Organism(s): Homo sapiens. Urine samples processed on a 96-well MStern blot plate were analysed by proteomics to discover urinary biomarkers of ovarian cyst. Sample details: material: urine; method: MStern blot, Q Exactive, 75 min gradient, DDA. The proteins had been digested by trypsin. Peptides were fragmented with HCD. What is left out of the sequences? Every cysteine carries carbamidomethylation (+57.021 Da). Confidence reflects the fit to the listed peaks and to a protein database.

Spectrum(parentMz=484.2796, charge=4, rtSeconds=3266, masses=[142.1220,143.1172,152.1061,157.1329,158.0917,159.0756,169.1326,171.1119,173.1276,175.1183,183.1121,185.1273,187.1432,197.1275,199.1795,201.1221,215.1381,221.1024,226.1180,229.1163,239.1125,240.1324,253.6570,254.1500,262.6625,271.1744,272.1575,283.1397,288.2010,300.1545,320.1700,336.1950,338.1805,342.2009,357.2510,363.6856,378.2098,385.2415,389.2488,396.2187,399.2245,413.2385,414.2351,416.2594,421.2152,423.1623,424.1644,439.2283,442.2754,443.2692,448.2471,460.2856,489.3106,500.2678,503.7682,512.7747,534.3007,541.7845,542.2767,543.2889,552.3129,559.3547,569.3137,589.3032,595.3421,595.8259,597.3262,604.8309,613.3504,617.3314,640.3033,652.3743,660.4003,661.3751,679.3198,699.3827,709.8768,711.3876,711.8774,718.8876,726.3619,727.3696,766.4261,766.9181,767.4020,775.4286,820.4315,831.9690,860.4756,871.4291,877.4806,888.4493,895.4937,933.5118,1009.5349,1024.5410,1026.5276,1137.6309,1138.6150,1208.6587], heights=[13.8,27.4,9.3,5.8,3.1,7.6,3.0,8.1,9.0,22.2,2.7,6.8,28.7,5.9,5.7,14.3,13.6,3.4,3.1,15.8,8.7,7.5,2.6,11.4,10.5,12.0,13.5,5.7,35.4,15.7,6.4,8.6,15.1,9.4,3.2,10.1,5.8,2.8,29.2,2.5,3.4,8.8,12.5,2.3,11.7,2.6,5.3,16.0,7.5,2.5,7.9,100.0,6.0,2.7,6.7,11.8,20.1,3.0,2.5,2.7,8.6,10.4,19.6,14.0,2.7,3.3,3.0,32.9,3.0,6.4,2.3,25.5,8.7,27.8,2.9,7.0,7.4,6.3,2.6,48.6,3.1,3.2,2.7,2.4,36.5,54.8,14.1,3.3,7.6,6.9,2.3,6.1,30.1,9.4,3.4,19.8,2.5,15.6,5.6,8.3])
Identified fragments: {"489.3106": "y4", "652.3743": "y5 +Y", "767.4020": "y6 +D", "895.4937": "y7 +K", "448.2471": "y7²⁺", "1024.5410": "y8 +E", "512.7747": "y8²⁺", "1137.6309": "y9 +L", "569.3137": "y9²⁺", "1208.6587": "y10 +A", "604.8309": "y10²⁺", "661.3751": "y11²⁺ +L", "718.8876": "y12²⁺ +D", "775.4286": "y13²⁺ +L", "831.9690": "y14²⁺ +L", "860.4756": "y15²⁺ +G", "215.1381": "b2 +LT", "272.1575": "b3 +G", "385.2415": "b4 +L", "613.3504": "b6 +LD", "877.4806": "y7-H2O", "503.7682": "y8-H2O²⁺", "595.8259": "y10-H2O²⁺", "709.8768": "y12-H2O²⁺", "766.4261": "y13-H2O²⁺", "766.9181": "y13-NH3²⁺", "197.1275": "b2-H2O", "254.1500": "b3-H2O", "595.3421": "b6-H2O", "187.1432": "a2", "143.1172": "GL-CO internal", "157.1329": "LA-CO internal", "159.0756": "TG internal", "171.1119": "GL internal", "185.1273": "LA internal", "201.1221": "LD-CO internal", "229.1163": "LD internal", "300.1545": "DLA internal", "342.2009": "LLD internal", "399.2245": "GLLD internal", "413.2385": "LDLA internal"}
Best hit: LTGLLDLALEKDYVRSK (prob. 99%)
Modifications: none; Formula: C87H148N22O27; Monoisotopic mass: 1933.0884 Da; Share of listed intensity explained: 51%; Cleavages seen: 12 of 16; From protein: Pancreatic alpha-amylase (AMY2A, P04746); Residues: 177-193; Precursor neutral mass: 1933.089 Da